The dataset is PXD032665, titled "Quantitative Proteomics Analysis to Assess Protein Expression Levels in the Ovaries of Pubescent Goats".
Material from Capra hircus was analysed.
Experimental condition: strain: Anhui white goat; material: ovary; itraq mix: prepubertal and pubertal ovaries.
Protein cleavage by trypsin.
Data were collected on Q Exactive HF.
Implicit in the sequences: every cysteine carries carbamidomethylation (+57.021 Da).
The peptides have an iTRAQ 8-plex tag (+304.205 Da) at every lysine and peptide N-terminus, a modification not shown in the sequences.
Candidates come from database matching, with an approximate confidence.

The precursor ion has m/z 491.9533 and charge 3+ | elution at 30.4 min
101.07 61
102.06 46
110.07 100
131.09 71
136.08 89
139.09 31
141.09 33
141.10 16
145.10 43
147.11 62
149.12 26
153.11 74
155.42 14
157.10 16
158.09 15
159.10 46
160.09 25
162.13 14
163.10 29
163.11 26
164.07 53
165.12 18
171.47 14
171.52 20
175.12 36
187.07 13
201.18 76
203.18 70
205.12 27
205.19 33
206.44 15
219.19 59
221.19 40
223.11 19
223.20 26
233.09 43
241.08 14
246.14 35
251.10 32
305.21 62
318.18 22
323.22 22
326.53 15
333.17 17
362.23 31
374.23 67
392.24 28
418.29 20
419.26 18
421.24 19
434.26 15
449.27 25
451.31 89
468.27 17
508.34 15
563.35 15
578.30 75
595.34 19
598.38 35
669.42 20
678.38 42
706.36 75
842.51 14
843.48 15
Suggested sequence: SGEQVAFK - very high, 99%
Mods: only the fixed ones
Chemical formula: C52[13C]14H108N16[15N]2O19
Monoisotopic mass: 1472.8449 Da
Precursor error: -4.6 ppm
Matched intensity: 23%
Cleavages seen: 7 of 7
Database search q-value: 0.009
From protein: Complement factor H (CFH, A0A452FF76)
Position in protein: 1018-1025
Precursor neutral mass: 1472.838 Da
Assigned peaks: 101.07 [imm Q], 102.06 [imm E], 305.21 [tag ion], 392.24 [b1], 449.27 [b2], 451.31 [y1], 578.30 [b3], 598.38 [y2], 669.42 [y3], 706.36 [b4]